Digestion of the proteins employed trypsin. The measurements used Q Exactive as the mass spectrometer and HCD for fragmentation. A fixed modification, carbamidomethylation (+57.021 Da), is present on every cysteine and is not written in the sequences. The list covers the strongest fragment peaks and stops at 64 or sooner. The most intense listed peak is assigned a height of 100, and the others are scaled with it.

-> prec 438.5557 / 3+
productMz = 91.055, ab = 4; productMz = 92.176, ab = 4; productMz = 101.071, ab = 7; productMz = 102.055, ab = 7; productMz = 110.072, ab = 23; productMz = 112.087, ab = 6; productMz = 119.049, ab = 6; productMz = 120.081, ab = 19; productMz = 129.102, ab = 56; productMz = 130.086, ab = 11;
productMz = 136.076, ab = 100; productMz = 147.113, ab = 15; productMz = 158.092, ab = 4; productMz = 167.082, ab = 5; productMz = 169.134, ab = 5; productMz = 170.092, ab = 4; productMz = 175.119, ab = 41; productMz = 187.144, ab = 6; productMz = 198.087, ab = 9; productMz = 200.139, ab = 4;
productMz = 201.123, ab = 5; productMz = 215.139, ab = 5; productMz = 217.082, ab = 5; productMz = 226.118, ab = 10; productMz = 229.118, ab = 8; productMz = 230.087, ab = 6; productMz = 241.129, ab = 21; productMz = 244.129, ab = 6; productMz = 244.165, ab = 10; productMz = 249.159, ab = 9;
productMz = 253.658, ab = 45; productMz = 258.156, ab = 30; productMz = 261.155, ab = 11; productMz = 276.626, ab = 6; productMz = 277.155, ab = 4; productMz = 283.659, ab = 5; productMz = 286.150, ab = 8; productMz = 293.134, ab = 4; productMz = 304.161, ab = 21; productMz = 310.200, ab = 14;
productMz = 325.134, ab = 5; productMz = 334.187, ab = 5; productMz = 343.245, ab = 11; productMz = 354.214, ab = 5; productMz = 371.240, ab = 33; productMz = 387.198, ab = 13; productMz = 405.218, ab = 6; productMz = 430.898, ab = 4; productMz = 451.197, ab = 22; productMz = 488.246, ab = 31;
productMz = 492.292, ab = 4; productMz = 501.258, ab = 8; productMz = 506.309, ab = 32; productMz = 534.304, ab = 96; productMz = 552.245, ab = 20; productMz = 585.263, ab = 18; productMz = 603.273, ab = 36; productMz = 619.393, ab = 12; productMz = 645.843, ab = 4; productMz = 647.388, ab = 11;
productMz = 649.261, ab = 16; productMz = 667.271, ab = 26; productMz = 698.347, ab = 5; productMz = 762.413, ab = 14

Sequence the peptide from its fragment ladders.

Precursor record: m/z 438.5557 | charge 3+ | neutral mass 1312.645 Da.

Here is the y series, read from the C-terminus and starting from water plus a proton (19.018):
y1 175.119: +156.101 = R
y2 304.161: +129.042 = E
y3 451.197: +147.036 = M(+15.99)
y4 552.245: +101.048 = T
y5 667.271: +115.026 = D
Delta mass, final y ion to intact peptide (MH+): 646.38 = an unassigned stretch

For the b series, read from the N-terminus and start from a proton (1.007):
b2 258.156: +257.149 = perhaps E + K, or R + T (order unknown)
b3 371.240: +113.084 = L/I
b4 534.304: +163.064 = Y
b5 647.388: +113.084 = L/I
b6 762.413: +115.025 = D

Together the steps give [gap 257.149]LYLDTM(ox)ER, with each open stretch written as its mass. Each L may be isoleucine.

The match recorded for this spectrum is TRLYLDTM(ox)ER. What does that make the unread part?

Gap 257.149 -> TR (257.149)
Total: 1312.645 Da calculated, 1312.645 Da from the precursor.

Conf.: 99%
Fragment assignments: 136.076 [imm. Y] | 534.304 [b4] | 175.119 [y1] | 603.273 [y5-CH4SO] | 371.240 [b3] | 506.309 [a4] | 488.246 [y4-CH4SO] | 258.156 [b2] | 667.271 [y5] | 451.197 [y3] | 241.129 [b2-NH3] | 304.161 [y2] | 552.245 [y4] | 649.261 [y5-H2O] | 762.413 [b6] | 387.198 [y3-CH4SO] | 619.393 [a5] | 343.245 [a3] | 647.388 [b5] | 249.159 [int LY-CO] | 286.150 [y2-H2O] | 229.118 [int LD] | 102.055 [imm. E] | 276.626 [y4++] | 112.087 [imm. R-NH3] | 325.134 [y5-H2O++] | 354.214 [b3-NH3] | 201.123 [int LD-CO] | 217.082 [int DT] | 277.155 [int LY] | 158.092 [y1-NH3]